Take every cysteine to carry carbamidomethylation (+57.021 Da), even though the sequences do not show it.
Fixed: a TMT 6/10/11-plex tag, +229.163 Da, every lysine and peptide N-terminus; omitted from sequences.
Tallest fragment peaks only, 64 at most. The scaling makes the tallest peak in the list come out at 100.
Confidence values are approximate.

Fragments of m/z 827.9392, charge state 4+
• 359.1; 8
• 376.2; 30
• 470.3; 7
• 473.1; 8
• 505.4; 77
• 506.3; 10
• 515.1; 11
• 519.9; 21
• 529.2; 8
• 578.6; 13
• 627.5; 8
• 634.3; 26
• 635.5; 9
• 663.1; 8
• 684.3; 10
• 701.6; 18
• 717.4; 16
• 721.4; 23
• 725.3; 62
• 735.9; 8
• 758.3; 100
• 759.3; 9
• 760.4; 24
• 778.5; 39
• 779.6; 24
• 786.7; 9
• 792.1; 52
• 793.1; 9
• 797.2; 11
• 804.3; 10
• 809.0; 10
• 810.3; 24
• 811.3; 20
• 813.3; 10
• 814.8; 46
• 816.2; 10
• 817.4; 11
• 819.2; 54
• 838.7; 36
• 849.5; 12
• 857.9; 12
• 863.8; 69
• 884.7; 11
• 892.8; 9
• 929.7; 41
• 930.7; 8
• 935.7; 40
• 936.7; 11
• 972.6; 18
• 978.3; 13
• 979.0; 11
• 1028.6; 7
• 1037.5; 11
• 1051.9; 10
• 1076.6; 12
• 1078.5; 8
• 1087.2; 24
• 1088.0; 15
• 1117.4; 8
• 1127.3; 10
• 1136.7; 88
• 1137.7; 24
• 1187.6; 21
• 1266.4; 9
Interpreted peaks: y1 (376.2), y2 (505.4), y2 iso1 (506.3), b8++ (529.2), y3 (634.3), y3 iso1 (635.5), y4 (721.4), b12++ (758.3), y5-H2O (760.4), y5 (778.5), y5 iso1 (779.6), y6 (849.5), a8 (1028.6), y8 (1037.5), b15++ (1051.9), b16++ (1087.2), y17++ (1127.3), y9 or b17++ (1136.7), b18++ (1187.6), b20++ (1266.4)
Best candidate: IEANVNSVVTEEKDDAVTSAGSEEK [0.99]
Modified residues: only the fixed ones; Formula: C131[13C]12H237N32[15N]3O53; Matched intensity: 40%; Taxon: Homo sapiens; Neutral mass: 3307.728 Da; Order not shown by the fragments: I1-V8, V9-E12, K13-D15

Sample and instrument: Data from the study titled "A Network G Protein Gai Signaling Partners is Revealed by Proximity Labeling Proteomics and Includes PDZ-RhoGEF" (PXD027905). Taxonomy: Homo sapiens. Proteins were subjected to digestion with trypsin. MS2 spectra: CID, acquired on Orbitrap Fusion. The fragment scans are low resolution (about ±0.5 m/z).